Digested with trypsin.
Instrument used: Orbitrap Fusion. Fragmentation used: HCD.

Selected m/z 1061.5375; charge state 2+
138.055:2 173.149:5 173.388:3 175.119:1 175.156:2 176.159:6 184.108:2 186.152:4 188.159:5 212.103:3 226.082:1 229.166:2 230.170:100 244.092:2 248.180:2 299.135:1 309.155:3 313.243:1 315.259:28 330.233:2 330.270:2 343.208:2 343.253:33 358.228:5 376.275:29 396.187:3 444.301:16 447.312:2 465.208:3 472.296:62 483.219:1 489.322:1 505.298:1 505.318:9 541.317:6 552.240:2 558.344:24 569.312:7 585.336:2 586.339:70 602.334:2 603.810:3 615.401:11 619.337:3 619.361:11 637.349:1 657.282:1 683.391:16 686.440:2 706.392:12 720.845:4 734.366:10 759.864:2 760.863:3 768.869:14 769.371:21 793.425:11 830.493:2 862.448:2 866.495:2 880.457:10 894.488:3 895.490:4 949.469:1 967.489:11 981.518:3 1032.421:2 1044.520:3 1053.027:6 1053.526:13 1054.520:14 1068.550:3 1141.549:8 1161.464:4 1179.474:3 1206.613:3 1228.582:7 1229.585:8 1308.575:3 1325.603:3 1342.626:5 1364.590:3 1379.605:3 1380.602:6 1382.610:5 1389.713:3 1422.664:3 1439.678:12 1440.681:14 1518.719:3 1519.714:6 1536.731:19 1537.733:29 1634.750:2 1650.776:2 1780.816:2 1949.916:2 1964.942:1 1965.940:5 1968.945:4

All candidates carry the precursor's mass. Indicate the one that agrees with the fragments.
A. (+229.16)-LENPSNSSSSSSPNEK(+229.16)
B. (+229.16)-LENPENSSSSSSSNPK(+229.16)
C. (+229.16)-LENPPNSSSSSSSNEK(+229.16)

Answer: C, (+229.16)-LENPPNSSSSSSSNEK(+229.16). For the b and y ions, the match counts are 11 for A, 9 for B and 22 for C.

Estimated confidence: almost certain, 99%
Fragment matches: [(376.275, "y1"), (505.318, "y2"), (619.361, "y3"), (706.392, "y4"), (793.425, "y5"), (880.457, "y6"), (967.489, "y7"), (1054.520, "y8"), (1141.549, "y9"), (1228.582, "y10"), (1342.626, "y11"), (1439.678, "y12"), (1536.731, "y13"), (768.869, "y13^2+"), (1650.776, "y14"), (343.253, "b1"), (472.296, "b2"), (586.339, "b3"), (683.391, "b4"), (894.488, "b6"), (981.518, "b7"), (1068.550, "b8"), (602.334, "y3-NH3"), (862.448, "y6-H2O"), (949.469, "y7-H2O"), (1325.603, "y11-NH3"), (1422.664, "y12-NH3"), (1518.719, "y13-H2O"), (1519.714, "y13-NH3"), (759.864, "y13-H2O^2+"), (569.312, "b3-NH3"), (315.259, "a1"), (444.301, "a2"), (558.344, "a3"), (866.495, "a6"), (1053.027, "precursor-NH3^2+"), (184.108, "internal NP-CO"), (212.103, "internal NP"), (226.082, "internal EN-H2O"), (244.092, "internal EN"), (299.135, "internal PNS"), (309.155, "internal NPP"), (396.187, "internal PPNS"), (483.219, "internal PPNSS"), (230.170, "cleaved tag"), (769.371, "y13^2+ iso1"), (1053.526, "precursor-NH3^2+ iso1"), (1229.585, "y10 iso1"), (1440.681, "y12 iso1"), (1537.733, "y13 iso1")]
Looks chimeric with: (+229.16)-QFNDSQQSEGSAPAAK(+229.16)/2 at m/z 1062.04, with y2 447.312, b2 505.298, y4 615.401, b3 619.337, y5 686.440, b4 734.366, y7 830.493, y12 1389.713